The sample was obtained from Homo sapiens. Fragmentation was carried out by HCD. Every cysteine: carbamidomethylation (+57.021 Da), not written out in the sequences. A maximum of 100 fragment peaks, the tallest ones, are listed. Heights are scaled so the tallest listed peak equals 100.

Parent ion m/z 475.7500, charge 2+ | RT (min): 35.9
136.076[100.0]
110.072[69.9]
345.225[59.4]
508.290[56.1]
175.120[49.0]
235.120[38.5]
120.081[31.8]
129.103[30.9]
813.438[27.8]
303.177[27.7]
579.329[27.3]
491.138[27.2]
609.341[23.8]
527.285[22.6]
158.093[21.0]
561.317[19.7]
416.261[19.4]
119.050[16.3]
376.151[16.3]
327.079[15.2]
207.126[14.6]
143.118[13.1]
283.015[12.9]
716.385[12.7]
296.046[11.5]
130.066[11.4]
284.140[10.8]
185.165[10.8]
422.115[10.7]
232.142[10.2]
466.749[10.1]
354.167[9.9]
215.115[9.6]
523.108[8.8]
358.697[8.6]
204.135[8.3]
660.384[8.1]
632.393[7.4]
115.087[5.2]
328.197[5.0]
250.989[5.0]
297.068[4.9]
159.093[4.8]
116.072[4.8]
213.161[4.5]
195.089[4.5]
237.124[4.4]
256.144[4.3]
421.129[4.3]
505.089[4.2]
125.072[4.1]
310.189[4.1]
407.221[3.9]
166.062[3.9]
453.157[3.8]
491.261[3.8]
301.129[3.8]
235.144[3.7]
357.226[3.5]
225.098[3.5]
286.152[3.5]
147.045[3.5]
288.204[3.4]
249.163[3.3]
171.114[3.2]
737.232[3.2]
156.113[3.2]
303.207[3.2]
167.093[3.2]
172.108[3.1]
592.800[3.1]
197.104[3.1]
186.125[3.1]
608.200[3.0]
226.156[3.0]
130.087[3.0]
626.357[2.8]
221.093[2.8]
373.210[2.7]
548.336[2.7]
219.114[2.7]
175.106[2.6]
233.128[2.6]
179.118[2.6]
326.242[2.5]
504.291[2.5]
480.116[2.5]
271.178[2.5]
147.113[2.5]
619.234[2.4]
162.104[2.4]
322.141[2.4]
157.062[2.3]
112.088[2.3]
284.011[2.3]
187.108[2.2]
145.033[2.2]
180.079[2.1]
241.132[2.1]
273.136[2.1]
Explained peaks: y1 +R at 175.120, y2 +G at 232.142, y3 +A at 303.177, y4 +L at 416.261, y5 +Y at 579.329, y6 +H at 716.385, y6 2+ at 358.697, y7 +P at 813.438, y7 2+ at 407.221, b2 +HP at 235.120, y1-NH3 at 158.093, y2-NH3 at 215.115, y3-NH3 at 286.152, b3-H2O at 354.167, a2 at 207.126, precursor-H2O 2+ at 466.749, internal HY-CO at 273.136, internal HY at 301.129, immonium H at 110.072, immonium R-NH3 at 112.088, immonium Y at 136.076
Ranking:
1. HPHYLAGR	99%
Calculated monoisotopic mass: 949.4882 Da | Precursor error: -2.9 ppm | Matched intensity: 43% | Bonds covered: 7 of 7 | From protein: Cytosolic non-specific dipeptidase (CNDP2, Q96KP4) | Location: 391-398 | Taxon: Homo sapiens | Observed mass: 949.485 Da